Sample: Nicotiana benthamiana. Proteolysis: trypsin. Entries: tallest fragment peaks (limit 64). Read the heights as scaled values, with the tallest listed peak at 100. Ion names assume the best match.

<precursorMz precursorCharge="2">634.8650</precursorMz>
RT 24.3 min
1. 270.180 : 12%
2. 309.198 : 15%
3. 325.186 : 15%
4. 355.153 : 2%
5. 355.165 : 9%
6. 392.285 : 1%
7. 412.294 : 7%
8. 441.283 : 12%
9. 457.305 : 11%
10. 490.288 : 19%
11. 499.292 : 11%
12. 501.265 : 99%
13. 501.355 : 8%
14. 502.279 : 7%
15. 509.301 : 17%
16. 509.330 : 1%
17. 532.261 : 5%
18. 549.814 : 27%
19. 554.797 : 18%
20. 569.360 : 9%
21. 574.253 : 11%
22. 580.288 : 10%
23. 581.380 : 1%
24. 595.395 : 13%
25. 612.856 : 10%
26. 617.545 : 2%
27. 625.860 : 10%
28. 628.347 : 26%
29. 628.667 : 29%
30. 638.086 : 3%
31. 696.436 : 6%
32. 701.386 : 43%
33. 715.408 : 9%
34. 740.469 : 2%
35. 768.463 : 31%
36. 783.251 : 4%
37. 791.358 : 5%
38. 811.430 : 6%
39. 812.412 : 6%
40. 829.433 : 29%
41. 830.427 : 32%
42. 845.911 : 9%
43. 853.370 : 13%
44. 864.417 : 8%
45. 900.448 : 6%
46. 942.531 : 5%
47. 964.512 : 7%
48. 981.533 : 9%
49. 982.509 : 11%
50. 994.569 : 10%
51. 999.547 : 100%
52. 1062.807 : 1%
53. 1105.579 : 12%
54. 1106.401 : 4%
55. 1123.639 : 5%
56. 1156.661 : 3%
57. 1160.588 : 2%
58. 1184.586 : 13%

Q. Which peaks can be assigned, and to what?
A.
270.180	b3
309.198	b4-H2O
501.265	y4
549.814	y10^2
625.860	prec-H2O^2
701.386	y6
740.469	a8
768.463	b8
811.430	y7-H2O
812.412	y7-NH3
829.433	y7
942.531	y8
981.533	y9-H2O
982.509	y9-NH3
999.547	y9
1105.579	b11-NH3

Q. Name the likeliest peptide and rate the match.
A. LGVGLQSLPQEK [confident, 99%]

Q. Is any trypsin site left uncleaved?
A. No missed cleavages.